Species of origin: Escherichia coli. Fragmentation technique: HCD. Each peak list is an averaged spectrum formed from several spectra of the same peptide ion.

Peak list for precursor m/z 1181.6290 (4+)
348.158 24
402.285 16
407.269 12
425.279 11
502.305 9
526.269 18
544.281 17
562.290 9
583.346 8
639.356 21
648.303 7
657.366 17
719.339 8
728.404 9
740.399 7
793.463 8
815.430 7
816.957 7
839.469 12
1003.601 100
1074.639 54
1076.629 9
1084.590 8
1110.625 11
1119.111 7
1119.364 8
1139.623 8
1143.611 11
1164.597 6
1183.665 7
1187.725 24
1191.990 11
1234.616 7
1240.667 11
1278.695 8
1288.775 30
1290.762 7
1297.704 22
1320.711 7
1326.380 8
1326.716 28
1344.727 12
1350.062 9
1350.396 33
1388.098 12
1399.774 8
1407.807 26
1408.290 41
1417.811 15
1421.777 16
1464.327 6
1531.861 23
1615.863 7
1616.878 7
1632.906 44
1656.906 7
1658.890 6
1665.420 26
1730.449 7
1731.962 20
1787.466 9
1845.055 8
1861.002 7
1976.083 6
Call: SYPITIASGLFN[Deamidated]EPASFLPLKSGEQVMLVTNETLAPLYLDKVR
Est. probability: 0.99
Mods: deamidation on N12; Calculated monoisotopic mass: 4722.4870 Da; Matched intensity: 70%; Backbone bonds with an ion: 24 of 42; From protein: 3-dehydroquinate synthase (aroB, P07639); Position in protein: 12-54; Protein's organism: Escherichia coli
What each peak is:
348.16	b3
402.29	y3
425.28	int PITI
502.31	y8^2
544.28	b5-H2O
562.29	b5
583.35	int PITIAS
657.37	b6-H2O
728.40	b7-H2O
793.46	y6
815.43	b8-H2O
816.96	y14^2
1003.60	y8
1074.64	y9
1110.63	y30^3
1119.11	y41^4
1119.36	y41^4 isotope
1187.73	y10
1191.99	y32^3
1278.70	y34^3
1288.78	y11
1297.70	y35^3
1326.72	y36^3
1350.40	y37^3
1388.10	y38^3
1417.81	y12
1421.78	y39^3
1464.33	y26^2
1531.86	y13
1615.86	y14-NH3
1616.88	y29^2
1632.91	y14
1656.91	y30-NH3^2
1665.42	y30^2
1731.96	y15
1787.47	y32^2
1845.06	y16
1976.08	y17